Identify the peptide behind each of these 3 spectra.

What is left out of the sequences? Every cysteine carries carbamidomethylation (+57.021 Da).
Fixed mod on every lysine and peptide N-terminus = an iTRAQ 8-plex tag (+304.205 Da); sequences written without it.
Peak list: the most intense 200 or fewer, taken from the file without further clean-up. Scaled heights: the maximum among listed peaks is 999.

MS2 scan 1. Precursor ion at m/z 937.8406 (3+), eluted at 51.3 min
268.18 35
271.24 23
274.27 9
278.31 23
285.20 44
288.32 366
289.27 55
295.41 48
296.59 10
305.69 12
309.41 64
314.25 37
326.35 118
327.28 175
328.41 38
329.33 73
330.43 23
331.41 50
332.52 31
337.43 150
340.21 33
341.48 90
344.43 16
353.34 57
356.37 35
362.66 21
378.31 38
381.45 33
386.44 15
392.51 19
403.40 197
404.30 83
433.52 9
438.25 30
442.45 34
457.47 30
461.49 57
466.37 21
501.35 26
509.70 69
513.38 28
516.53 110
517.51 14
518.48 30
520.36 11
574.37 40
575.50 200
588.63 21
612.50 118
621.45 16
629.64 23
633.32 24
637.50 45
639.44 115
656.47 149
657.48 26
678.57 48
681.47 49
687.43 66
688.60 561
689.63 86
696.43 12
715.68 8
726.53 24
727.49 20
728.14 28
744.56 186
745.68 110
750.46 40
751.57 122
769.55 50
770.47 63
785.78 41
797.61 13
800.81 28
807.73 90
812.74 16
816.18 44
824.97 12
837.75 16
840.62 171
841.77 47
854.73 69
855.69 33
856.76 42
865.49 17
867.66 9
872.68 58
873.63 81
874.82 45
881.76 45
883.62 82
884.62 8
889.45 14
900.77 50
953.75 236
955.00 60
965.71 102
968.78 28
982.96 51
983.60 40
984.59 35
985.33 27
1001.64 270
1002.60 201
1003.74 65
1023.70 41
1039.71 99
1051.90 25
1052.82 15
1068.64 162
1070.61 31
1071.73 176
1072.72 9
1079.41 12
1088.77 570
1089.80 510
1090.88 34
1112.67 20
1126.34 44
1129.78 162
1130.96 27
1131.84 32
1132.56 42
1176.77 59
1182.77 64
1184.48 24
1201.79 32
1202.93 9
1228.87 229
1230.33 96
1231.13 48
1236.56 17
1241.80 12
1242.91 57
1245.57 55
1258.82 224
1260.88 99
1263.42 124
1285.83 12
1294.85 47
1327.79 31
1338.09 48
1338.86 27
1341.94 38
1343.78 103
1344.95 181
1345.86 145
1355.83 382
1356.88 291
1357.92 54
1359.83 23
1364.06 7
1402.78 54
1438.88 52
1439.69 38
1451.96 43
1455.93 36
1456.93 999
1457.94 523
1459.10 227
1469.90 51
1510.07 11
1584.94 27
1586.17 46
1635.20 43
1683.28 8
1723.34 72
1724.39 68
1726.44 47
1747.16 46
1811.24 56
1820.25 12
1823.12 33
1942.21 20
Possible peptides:
* GVNLPNTEVDLPGLSEQDLLDLR, 99%
PTMs: only the fixed ones
Elemental formula: C115[13C]7H203N32[15N]O42
Measured neutral mass: 2810.500 Da
Ions assigned:
m/z 288.32: y2
m/z 403.40: y3
m/z 461.49: b2
m/z 516.53: y4
m/z 517.51: y4 isotope
m/z 575.50: b3
m/z 612.50: y5-NH3
m/z 629.64: y5
m/z 678.57: y12++
m/z 688.60: b4
m/z 689.63: b4 isotope
m/z 744.56: y6
m/z 745.68: y6 isotope
m/z 872.68: y7
m/z 1001.64: y8
m/z 1002.60: y8 isotope
m/z 1071.73: y9-NH3
m/z 1072.72: y9-NH3 isotope
m/z 1088.77: y9
m/z 1129.78: b8
m/z 1130.96: b8 isotope
m/z 1201.79: y10
m/z 1202.93: y10 isotope
m/z 1228.87: b9
m/z 1258.82: y11
m/z 1343.78: b10
m/z 1355.83: y12
m/z 1356.88: y12 isotope
m/z 1456.93: b11
m/z 1457.94: b11 isotope
m/z 1811.24: b15

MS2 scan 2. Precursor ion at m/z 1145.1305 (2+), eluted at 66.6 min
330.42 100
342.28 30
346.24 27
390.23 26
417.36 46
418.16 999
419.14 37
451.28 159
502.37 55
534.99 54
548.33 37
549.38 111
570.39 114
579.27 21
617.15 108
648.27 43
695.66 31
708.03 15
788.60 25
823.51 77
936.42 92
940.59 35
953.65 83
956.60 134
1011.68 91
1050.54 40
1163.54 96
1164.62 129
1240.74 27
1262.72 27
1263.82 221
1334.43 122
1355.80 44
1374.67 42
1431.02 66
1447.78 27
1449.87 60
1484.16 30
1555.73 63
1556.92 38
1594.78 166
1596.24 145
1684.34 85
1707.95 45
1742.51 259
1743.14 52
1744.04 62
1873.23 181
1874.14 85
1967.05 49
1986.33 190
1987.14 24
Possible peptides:
* ITSEAEDLVANFFPK, 99%
PTMs: only the fixed ones
Elemental formula: C91[13C]14H165N23[15N]2O31
Measured neutral mass: 2288.246 Da
Ions assigned:
m/z 390.23: a1
m/z 418.16: b1
m/z 419.14: b1 isotope
m/z 451.28: y1
m/z 502.37: b2-NH3
m/z 548.33: y2
m/z 788.60: b5-H2O
m/z 936.42: y14++
m/z 956.60: y5
m/z 1050.54: b7
m/z 1163.54: b8
m/z 1262.72: b9
m/z 1447.78: b11
m/z 1594.78: b12

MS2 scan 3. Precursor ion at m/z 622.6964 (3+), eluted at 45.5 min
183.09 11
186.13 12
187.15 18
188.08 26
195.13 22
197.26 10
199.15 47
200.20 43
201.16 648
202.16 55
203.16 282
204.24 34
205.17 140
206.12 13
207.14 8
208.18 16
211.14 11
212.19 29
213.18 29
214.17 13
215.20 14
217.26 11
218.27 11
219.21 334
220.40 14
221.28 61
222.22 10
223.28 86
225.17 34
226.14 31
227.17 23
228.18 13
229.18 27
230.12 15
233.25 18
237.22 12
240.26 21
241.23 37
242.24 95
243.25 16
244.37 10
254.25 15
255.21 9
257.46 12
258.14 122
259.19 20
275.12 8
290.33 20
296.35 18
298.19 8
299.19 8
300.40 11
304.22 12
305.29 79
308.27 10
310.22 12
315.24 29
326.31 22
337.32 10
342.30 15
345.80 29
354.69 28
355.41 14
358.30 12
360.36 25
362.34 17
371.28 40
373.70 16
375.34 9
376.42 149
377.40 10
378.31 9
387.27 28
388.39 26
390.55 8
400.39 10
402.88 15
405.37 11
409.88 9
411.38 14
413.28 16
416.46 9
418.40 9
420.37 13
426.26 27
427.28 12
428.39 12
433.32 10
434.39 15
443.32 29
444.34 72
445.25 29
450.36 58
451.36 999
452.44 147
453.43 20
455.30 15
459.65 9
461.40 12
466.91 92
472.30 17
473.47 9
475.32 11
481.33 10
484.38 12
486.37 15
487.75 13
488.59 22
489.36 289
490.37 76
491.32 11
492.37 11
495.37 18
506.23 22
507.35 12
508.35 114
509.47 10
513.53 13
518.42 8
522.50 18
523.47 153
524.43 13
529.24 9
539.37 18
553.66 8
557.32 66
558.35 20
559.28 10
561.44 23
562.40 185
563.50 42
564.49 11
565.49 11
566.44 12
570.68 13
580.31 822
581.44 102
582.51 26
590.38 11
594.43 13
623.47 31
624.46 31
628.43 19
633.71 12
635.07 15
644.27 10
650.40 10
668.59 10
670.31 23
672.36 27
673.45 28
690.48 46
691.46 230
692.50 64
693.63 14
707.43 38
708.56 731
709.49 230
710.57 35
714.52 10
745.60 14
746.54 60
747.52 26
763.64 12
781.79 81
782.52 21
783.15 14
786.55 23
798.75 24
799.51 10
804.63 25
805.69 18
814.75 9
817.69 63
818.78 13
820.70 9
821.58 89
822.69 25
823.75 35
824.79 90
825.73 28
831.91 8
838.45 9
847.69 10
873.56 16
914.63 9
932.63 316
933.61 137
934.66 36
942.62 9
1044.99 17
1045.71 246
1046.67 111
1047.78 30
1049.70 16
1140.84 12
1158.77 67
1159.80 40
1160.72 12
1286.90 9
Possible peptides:
* AIEQADLLQEK, 99%
PTMs: only the fixed ones
Elemental formula: C68[13C]14H140N20[15N]2O26
Measured neutral mass: 1865.067 Da
Ions assigned:
m/z 376.42: b1
m/z 377.40: b1 isotope
m/z 451.36: y1
m/z 452.44: y1 isotope
m/z 466.91: b6++
m/z 489.36: b2
m/z 490.37: b2 isotope
m/z 523.47: b7++
m/z 562.40: y2-H2O
m/z 580.31: y2 or b8++
m/z 690.48: y3-H2O
m/z 691.46: y3-NH3
m/z 692.50: y3-NH3 isotope
m/z 708.56: y3
m/z 709.49: y3 isotope
m/z 746.54: b4
m/z 747.52: b4 isotope
m/z 817.69: b5
m/z 818.78: b5 isotope
m/z 821.58: y4
m/z 822.69: y4 isotope
m/z 932.63: b6
m/z 933.61: b6 isotope
m/z 1045.71: b7
m/z 1046.67: b7 isotope
m/z 1158.77: b8
m/z 1159.80: b8 isotope

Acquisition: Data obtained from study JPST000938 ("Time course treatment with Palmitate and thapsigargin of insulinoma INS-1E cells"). The origin of the sample is Rattus rattus. Digest: trypsin. Instrument and fragmentation method: LTQ Orbitrap Velos, CID. MS2 resolution: low (0.5 m/z tolerance).